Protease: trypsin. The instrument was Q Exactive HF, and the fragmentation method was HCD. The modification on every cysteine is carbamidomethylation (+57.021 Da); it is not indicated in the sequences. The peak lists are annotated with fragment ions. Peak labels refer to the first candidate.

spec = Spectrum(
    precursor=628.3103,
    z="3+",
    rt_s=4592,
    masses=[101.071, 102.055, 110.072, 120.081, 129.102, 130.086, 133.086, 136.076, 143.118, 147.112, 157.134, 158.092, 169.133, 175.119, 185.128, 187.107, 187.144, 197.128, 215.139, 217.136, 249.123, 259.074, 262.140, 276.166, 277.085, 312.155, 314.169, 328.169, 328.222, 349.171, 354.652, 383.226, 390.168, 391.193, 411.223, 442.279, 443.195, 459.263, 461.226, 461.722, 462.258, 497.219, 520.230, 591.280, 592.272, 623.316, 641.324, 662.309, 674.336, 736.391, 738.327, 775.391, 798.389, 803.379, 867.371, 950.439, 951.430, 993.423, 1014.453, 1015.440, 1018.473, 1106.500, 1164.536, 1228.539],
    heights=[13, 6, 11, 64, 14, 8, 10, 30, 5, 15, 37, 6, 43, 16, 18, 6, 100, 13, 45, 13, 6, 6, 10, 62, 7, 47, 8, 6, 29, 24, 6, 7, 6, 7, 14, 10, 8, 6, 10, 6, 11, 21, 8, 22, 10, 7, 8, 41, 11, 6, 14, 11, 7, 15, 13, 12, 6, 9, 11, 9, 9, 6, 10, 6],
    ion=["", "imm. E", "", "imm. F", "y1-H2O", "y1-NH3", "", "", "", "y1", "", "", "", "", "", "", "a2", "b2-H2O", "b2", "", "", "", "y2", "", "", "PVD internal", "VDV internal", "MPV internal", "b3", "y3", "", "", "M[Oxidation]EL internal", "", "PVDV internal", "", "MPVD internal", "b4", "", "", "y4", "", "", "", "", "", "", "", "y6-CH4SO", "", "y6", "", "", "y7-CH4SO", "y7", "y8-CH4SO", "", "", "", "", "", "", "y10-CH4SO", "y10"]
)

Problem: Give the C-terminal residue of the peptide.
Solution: Lysine, written K.

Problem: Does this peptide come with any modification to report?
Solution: Yes. To be listed: oxidation on M11.

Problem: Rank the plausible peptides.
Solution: TIIMPVDVFEM[Oxidation]ELSDK
Confidence in the match: 99%

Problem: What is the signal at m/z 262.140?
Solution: Identity of m/z 262.140: y2 - the last 2 residues (DK), charge 1+.

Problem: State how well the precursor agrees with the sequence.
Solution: Taking 628.3107 as the calculated m/z, the error equals -0.7 ppm.